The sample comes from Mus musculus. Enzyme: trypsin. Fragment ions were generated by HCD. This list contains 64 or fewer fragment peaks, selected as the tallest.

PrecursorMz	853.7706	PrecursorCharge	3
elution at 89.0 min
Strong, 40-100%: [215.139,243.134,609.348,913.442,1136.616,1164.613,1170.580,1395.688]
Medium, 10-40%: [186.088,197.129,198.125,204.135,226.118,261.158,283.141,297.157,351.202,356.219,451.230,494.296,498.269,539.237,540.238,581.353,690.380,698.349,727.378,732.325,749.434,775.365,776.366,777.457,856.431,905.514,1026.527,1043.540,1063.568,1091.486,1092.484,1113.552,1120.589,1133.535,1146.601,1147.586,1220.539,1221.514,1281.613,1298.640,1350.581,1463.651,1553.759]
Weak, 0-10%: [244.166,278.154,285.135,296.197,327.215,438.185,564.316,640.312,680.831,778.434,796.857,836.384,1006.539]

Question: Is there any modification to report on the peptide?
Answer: Negative.

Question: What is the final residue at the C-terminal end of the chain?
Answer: Arginine (R)

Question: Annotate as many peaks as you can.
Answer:
y3	451.230
y3^2+	226.118
y4	564.316
y5	727.378
y7	913.442
y8	1026.527
y9	1113.552
y10	1170.580
y11	1298.640
y12	1395.688
y12^2+	698.349
y14	1553.759
b3	327.215
b6	609.348
b10	1006.539
b11	1063.568
b12	1164.613
y11-NH3	1281.613
b12-H2O	1146.601
b12-NH3	1147.586
a6	581.353
a12	1136.616
internal QG	186.088
internal LF	261.158
internal GPQ	283.141
internal QPA	297.157

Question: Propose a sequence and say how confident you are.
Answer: RVAGPQPAQTGTPQGSLGEYLFER
Match confidence: 99%
Close rivals: none close

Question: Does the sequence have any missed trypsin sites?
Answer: The sequence shows 1: after R1.